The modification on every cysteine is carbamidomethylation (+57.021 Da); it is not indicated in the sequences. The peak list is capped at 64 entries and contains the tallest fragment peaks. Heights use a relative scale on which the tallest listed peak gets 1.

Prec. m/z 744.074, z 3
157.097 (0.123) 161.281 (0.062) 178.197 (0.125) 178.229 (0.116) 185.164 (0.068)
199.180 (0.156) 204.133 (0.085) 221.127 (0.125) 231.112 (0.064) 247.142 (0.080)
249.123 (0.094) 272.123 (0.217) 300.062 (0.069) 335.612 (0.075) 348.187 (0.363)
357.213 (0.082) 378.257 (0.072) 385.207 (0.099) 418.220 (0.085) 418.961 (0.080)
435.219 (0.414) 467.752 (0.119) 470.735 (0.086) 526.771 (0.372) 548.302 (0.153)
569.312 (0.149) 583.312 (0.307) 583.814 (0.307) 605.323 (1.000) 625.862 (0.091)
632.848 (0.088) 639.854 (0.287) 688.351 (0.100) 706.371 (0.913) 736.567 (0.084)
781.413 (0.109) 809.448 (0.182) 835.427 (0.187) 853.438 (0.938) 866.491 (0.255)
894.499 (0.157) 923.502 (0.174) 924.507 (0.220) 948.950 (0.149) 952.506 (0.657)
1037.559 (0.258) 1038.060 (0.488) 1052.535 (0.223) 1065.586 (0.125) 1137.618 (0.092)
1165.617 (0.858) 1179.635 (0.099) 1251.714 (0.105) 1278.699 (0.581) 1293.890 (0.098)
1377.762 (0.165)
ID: GVDLDLPRDALIVFTGLSGSGK [99%]
Mods: none; Molecular formula: C99H164N26O32; Calculated mass: 2229.2005 Da; Intensity explained: 80%; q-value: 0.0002; Species: Mycolicibacterium smegmatis; Observed mass: 2229.200 Da
Peak annotations:
* 204.133 = y_2
* 348.187 = y_4
* 435.219 = y_5
* 548.302 = y_6
* 605.323 = y_7
* 706.371 = y_8
* 853.438 = y_9
* 952.506 = y_10
* 1065.586 = y_11
* 809.448 = y_16^2+
* 923.502 = y_18^2+
* 1037.559 = y_20^2+
* 157.097 = b_2
* 272.123 = b_3
* 385.207 = b_4
* 1052.535 = b_10
* 526.771 = b_10^2+
* 1165.617 = b_11
* 583.312 = b_11^2+
* 1278.699 = b_12
* 639.854 = b_12^2+
* 1377.762 = b_13
* 835.427 = y_9-H2O
* 418.220 = y_9-H2O^2+
* 467.752 = y_10-H2O^2+
* 357.213 = a_4
* 1137.618 = a_11
* 221.127 = internal FT-CO
* 231.112 = internal FT-H2O
* 247.142 = internal VF
* 249.123 = internal FT
* 583.814 = b_11^2+ iso1
* 1038.060 = y_20^2+ iso1

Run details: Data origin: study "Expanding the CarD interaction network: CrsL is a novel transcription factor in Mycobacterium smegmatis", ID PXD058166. The origin of the sample is Mycolicibacterium smegmatis. The sample: material: cells; genotype: CarD-FLAG; treatment: anhydrotetracycline induction; dose: 1 ng/mL anhydrotetracycline; time: exponential phase (6 h); medium: Middlebrook 7H9 with 0.2% glycerol and 0.05% Tween 80; extract: anti-FLAG immunoprecipitation eluate. The protein sample was treated with trypsin for digestion. The spectra come from Orbitrap Fusion Lumos, and fragmentation was by HCD.